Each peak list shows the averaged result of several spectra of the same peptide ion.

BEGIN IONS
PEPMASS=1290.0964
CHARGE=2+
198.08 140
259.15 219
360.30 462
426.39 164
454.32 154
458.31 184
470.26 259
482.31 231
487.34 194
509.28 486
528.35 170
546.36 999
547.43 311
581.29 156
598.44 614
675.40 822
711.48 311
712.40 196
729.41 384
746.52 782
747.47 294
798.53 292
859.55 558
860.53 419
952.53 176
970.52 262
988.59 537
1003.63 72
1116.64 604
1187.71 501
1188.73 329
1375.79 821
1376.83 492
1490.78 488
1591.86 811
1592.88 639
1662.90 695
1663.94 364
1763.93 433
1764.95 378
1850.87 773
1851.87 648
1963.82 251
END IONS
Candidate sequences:
1. EEQSAALSTATDSTAQELAEWNAR (0.99)
Mods: none
Elemental formula: C106H167N31O44
Calculated monoisotopic mass: 2578.1783 Da
Marked peaks:
360.30: y3+
546.36: y4+
675.40: y5+
746.52: y6+
859.55: y7+
1116.64: y9+
1187.71: y10+
1375.79: y12+
1490.78: y13+
1591.86: y14+
1662.90: y15+
1763.93: y16+
1850.87: y17+
259.15: b2+
729.41: b7+
598.44: b6-H2O+
711.48: b7-H2O+
798.53: b8-H2O+
970.52: b10-H2O+
528.35: b5-NH3+ or y4-H2O+
988.59: y8+ or b10+
547.43: y4+ isotope
747.47: y6+ isotope
1188.73: y10+ isotope
1376.83: y12+ isotope
1592.88: y14+ isotope
1663.94: y15+ isotope
1764.95: y16+ isotope
1851.87: y17+ isotope

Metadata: The sample material stems from Zea mays. Fragmentation was done with HCD. Fragments were measured at unit resolution, so match them within 0.5 m/z.